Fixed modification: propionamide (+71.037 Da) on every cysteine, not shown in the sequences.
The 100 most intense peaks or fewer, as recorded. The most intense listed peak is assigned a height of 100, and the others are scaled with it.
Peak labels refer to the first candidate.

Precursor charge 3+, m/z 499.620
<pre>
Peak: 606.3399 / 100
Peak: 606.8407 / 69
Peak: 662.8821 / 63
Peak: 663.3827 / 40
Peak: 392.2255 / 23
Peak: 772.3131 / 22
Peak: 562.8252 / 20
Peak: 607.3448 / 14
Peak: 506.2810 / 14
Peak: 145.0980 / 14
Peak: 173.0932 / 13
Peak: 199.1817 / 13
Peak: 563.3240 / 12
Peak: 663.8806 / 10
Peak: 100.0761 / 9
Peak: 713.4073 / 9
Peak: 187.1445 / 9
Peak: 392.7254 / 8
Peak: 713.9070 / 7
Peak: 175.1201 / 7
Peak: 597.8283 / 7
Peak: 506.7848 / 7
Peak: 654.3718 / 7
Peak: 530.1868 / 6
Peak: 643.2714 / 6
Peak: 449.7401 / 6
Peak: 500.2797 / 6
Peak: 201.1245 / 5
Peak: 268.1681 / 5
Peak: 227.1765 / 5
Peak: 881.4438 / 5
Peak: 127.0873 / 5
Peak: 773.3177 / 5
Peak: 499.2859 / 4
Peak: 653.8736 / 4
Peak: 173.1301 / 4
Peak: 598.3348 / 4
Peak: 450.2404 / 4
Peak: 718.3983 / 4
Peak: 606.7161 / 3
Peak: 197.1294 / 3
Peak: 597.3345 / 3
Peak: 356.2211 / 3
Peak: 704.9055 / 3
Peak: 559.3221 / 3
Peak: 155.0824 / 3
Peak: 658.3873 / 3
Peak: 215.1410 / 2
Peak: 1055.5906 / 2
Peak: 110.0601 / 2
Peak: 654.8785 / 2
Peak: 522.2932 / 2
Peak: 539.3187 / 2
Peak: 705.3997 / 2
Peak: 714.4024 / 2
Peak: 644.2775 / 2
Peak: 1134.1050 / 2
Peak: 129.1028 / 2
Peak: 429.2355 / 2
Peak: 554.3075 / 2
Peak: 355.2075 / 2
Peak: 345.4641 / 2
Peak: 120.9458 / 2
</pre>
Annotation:
  175.1201 y1 +R
  539.3187 y4 +AHR
  392.2255 y6++ +MI
  449.7401 y7++ +D
  506.2810 y8++ +L
  562.8252 y9++ +L
  606.3399 y10++ +S
  662.8821 y11++ +I
  713.4073 y12++ +T
  173.0932 b2 +AT
  522.2932 y4-NH3
  881.4438 y7-NH3
  554.3075 y9-NH3++
  597.3345 y10-H2O++
  597.8283 y10-NH3++
  653.8736 y11-H2O++
  654.3718 y11-NH3++
  155.0824 b2-H2O
  268.1681 b3-H2O
  145.0980 a2
  173.1301 IS-CO internal
  187.1445 TI-CO internal
  197.1294 TI-H2O internal
  199.1817 LL-CO internal
  201.1245 IS internal
  215.1410 TI internal
  227.1765 LL internal
  429.2355 SLLD internal
  392.7254 y6++ iso1
  450.2404 y7++ iso1
  506.7848 y8++ iso1
  563.3240 y9++ iso1
  598.3348 y10-NH3++ iso1
  606.8407 y10++ iso1
  607.3448 y10++ iso2
  654.8785 y11-NH3++ iso1
  663.3827 y11++ iso1
  663.8806 y11++ iso2
  713.9070 y12++ iso1
  714.4024 y12++ iso2
Peptide call: ATISLLDMIAHRR (very strong, 99%)
PTMs: none
Cleavages seen: 9 of 12
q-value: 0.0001
Protein: Aldehyde:ferredoxin oxidoreductase (SAMN02745219_01158, A0A1M6EA87)
Protein positions: 382-394
Precursor neutral mass: 1495.838 Da
Order not shown by the fragments: M8-I9, A10-R12

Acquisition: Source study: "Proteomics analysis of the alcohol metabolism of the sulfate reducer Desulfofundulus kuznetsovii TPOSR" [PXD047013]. The sample under study is from Desulfofundulus sp. TPOSR. Proteolytic enzyme: trypsin. Spectra were acquired by HCD fragmentation; the instrument was Orbitrap Exploris 480.